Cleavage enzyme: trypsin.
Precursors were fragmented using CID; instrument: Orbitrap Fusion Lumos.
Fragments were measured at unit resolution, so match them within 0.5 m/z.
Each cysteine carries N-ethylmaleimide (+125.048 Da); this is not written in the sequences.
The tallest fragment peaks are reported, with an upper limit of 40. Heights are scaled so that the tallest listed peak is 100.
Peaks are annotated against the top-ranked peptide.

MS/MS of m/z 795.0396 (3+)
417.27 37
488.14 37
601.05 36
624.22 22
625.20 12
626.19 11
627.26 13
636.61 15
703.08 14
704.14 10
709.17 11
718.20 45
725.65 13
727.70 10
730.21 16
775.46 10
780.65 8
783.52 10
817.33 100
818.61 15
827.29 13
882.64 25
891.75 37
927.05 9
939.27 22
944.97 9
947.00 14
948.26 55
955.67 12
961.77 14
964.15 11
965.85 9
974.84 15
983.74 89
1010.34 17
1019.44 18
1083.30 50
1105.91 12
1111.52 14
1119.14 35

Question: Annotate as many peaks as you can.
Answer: {"417.27": "y4", "488.14": "y5", "601.05": "y6", "730.21": "y7", "817.33": "y8", "1111.52": "y10", "1105.91": "y19^2+", "636.61": "b11^2+", "718.20": "b12^2+", "827.29": "b14^2+", "891.75": "b15^2+", "983.74": "b17^2+", "1019.44": "b18^2+", "1083.30": "b19^2+", "1119.14": "b20^2+", "709.17": "b12-H2O^2+", "974.84": "b17-H2O^2+", "1010.34": "b18-H2O^2+", "948.26": "y9 or b16^2+"}

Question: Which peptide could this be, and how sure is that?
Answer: ATGFIQEHEMQYMSELAAQAK (prob. 0.99)